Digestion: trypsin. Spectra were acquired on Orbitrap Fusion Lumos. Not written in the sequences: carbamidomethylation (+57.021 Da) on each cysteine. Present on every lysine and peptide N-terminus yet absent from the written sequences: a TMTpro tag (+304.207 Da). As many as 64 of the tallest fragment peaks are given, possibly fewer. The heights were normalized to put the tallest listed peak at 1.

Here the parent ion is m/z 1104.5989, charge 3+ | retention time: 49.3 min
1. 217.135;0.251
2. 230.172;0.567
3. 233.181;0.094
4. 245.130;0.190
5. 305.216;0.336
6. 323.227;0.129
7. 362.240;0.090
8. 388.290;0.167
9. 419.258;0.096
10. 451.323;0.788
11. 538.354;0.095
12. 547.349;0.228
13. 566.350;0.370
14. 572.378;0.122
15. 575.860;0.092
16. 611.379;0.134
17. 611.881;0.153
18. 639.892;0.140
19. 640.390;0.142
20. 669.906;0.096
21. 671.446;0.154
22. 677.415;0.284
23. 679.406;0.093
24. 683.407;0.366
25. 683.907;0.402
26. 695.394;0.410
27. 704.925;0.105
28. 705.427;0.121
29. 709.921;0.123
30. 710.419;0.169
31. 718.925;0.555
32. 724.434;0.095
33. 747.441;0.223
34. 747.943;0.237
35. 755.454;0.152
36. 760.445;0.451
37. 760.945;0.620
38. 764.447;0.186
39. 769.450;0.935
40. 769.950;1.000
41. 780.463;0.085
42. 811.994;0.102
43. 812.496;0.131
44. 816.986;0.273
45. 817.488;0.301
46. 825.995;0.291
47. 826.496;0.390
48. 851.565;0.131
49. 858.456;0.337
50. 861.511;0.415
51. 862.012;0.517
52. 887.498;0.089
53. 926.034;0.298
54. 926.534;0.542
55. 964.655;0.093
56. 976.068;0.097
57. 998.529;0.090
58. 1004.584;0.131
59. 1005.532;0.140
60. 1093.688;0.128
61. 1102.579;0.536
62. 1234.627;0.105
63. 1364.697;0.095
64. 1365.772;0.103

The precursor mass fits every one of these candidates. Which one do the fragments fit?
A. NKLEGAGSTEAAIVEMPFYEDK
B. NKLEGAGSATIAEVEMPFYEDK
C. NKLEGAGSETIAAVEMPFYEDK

B

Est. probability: 99%
Peak labels:
217.14 int PF-CO
245.13 int PF
305.22 cleaved tag
419.26 b1
451.32 y1
547.35 b4++
566.35 y2
575.86 b5++
611.38 b6++
611.88 b6++ iso1
639.89 b7++
640.39 b7++ iso1
683.41 b8++
683.91 b8++ iso1
695.39 y3
709.92 b9-H2O++
710.42 b9-NH3++
718.93 b9++
760.45 b10-H2O++
760.95 b10-H2O++ iso1
769.45 b10++
769.95 b10++ iso1
816.99 b11-H2O++
817.49 b11-H2O++ iso1
826.00 b11++
826.50 b11++ iso1
851.57 b2
858.46 y4
861.51 b12++
862.01 b12++ iso1
926.03 b13++
926.53 b13++ iso1
964.66 b3
1005.53 y5
1093.69 b4
1102.58 y6